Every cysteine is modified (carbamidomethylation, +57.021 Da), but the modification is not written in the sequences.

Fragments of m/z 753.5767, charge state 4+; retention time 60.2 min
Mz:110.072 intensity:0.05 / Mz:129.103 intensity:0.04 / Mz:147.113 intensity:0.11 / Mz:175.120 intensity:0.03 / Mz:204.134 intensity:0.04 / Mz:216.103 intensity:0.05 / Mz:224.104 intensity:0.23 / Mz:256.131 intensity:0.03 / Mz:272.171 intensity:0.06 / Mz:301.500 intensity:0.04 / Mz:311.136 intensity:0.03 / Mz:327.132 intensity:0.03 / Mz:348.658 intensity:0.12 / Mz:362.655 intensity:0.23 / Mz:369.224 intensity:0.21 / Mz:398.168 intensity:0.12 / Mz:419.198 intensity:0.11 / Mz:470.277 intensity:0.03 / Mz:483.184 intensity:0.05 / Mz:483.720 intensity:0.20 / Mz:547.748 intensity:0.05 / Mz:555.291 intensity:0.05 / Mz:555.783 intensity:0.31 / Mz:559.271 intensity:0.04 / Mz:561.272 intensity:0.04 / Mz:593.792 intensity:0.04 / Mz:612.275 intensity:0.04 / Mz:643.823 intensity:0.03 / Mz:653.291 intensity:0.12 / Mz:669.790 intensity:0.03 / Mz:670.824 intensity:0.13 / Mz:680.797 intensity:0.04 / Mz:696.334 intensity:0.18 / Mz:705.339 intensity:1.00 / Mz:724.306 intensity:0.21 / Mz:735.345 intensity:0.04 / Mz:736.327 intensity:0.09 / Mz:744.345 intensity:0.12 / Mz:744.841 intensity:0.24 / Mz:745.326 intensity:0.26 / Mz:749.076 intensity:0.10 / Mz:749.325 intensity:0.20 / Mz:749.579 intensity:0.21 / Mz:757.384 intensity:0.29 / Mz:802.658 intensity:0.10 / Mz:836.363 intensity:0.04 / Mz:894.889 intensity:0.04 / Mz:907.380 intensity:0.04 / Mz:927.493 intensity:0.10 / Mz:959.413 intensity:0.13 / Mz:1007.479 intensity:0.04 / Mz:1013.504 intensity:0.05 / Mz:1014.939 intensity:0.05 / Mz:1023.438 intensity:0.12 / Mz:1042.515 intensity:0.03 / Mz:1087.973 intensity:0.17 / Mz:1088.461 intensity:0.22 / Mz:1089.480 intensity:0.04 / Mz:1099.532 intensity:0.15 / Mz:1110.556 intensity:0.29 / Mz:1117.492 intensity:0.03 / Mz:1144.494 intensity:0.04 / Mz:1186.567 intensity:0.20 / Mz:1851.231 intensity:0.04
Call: DREEGHIEQEDEEEEREHEVMTAGK - 90%
Modified residues: none | Molecular formula: C120H187N37O52S | Calculated mass: 3010.2847 Da | Backbone bonds with an ion: 10 of 24 | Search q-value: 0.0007 | Protein's organism: Gallus gallus | Precursor neutral mass: 3010.278 Da | Order taken from the database: D1-H6, E15-E19, V20-A23
Annotation:
362.655 → b6 2+
724.306 → b6
749.579 → parent-NH3 4+ iso1
749.325 → parent-NH3 4+
483.720 → b8 2+
1087.973 → y18 2+
959.413 → y16 2+
1023.438 → y17 2+
147.113 → y1
419.198 → b7 2+
802.658 → b19 3+
749.076 → parent-H2O 4+
1014.939 → y17-NH3 2+
110.072 → immonium H
547.748 → b9 2+
1144.494 → y19 2+
894.889 → y15 2+
612.275 → b10 2+
204.134 → y2
129.103 → y1-H2O
669.790 → b11 2+
643.823 → y11 2+

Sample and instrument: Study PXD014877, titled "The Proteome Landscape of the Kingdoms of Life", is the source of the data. Conditions of this sample: organism: Gallus gallus; fraction: high-pH fraction 7. Peptides were produced with trypsin as the protease. Measured on Q Exactive (HCD).